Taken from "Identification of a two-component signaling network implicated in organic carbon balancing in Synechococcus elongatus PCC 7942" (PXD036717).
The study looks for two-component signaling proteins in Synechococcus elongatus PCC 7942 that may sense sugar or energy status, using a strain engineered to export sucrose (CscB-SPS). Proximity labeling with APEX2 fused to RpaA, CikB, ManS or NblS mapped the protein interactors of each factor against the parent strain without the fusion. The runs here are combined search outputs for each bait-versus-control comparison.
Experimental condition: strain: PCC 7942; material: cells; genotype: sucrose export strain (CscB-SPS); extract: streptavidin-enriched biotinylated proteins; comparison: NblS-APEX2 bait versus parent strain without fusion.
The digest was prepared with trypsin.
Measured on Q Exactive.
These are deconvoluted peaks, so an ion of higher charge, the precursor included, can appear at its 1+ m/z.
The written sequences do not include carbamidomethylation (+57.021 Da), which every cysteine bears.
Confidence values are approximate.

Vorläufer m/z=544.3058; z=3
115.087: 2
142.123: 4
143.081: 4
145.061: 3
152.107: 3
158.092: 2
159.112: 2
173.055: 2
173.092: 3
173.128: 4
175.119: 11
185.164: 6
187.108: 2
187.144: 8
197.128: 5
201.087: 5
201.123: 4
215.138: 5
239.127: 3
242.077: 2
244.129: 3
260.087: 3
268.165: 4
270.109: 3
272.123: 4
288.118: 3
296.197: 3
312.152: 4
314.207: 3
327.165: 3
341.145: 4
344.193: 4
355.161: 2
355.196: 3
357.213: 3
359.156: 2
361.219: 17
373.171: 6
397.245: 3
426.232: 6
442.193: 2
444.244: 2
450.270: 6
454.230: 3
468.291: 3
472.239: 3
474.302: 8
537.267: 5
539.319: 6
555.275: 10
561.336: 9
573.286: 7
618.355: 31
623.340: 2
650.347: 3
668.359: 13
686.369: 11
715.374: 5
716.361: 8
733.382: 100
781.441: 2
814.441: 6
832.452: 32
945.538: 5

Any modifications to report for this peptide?
Yes, the peptide is modified: deamidation on N10.

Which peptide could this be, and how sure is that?
LTAAESLLVN(+0.98)GSISVR, firm

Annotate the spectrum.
{"115.09": "AA-CO internal", "143.08": "AA internal", "145.06": "GS internal", "158.09": "y1-NH3", "159.11": "SV-CO internal", "173.06": "N(+0.98)G internal", "173.09": "TA internal", "173.13": "SL-CO internal", "175.12": "y1", "187.11": "SV internal", "187.14": "a2", "197.13": "b2-H2O", "201.09": "AE internal", "201.12": "SL internal", "215.14": "b2", "242.08": "N(+0.98)GS-H2O internal", "244.13": "TAA internal", "260.09": "N(+0.98)GS internal", "268.17": "b3-H2O", "270.11": "AES-H2O internal", "272.12": "AAE internal", "288.12": "AES internal", "296.20": "SLL-H2O internal", "314.21": "SLL internal", "344.19": "y3-NH3", "357.21": "b4", "359.16": "AAES internal", "361.22": "y3", "373.17": "TAAE internal", "474.30": "y4", "555.28": "b6-H2O", "561.34": "y5", "573.29": "b6", "618.36": "y6", "668.36": "b7-H2O", "686.37": "b7", "715.37": "y7-H2O", "716.36": "y7-NH3", "733.38": "y7", "781.44": "b8-H2O", "814.44": "y8-H2O", "832.45": "y8", "945.54": "y9"}

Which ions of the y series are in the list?
y1, y3, y4, y5, y6, y7, y8 and y9.